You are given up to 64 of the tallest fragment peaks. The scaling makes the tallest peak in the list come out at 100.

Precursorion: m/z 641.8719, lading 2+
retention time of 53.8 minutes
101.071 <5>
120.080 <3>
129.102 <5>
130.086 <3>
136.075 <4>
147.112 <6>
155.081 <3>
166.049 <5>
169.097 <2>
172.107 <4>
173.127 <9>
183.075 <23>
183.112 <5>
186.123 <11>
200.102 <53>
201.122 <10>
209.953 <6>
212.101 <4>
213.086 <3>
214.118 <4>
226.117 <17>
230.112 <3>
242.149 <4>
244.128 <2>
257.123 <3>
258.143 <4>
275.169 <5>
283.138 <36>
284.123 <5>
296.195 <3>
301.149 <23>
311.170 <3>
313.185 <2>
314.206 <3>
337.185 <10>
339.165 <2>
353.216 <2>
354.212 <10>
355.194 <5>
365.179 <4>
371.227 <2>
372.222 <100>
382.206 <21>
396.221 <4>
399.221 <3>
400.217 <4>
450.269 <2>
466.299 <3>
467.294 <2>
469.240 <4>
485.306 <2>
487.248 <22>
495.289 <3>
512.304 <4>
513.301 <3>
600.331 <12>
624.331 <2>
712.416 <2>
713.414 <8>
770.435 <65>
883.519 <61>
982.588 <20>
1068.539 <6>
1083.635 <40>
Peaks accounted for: y1 +K (147.112) | y2 +Q (275.169) | y3 +P (372.222) | y4 +D (487.248) | y5 +I (600.331) | y6 +L (713.414) | y7 +G (770.435) | y8 +L (883.519) | y9 +V (982.588) | y10 +T (1083.635) | b2 +AQ (200.102) | b3 +T (301.149) | b4 +V (400.217) | b5 +L (513.301) | y1-H2O (129.102) | y1-NH3 (130.086) | y2-NH3 (258.143) | y3-H2O (354.212) | y3-NH3 (355.194) | y4-H2O (469.240) | b2-NH3 (183.075) | b3-H2O (283.138) | b3-NH3 (284.123) | b4-H2O (382.206) | b5-H2O (495.289) | a2 (172.107) | a5 (485.306) | int TV-CO (173.127) | int TV-H2O (183.112) | int TV (201.122) | int QT-H2O (212.101) | int DP (213.086) | int PQ (226.117) | int QT (230.112) | int TVL-H2O (296.195) | int TVL (314.206) | int TVLG (371.227) | int GLID (399.221) | imm(Q) (101.071)
Best candidate: AQTVLGLIDPQK (99%)
Mods: none
Monoisotopic mass: 1281.7293 Da
Intensity explained: 86%
Source protein: Phosphotriesterase-related protein-like (LOC116288814, A0A6P8H7Q8)
Stretches of unproven order: A1-Q2

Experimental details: The sample material stems from Actinia fragacea. Sample conditions: extract: SDT buffer protein extract, trypsin digest. The sample was digested using trypsin. Acquisition was done on Q Exactive HF.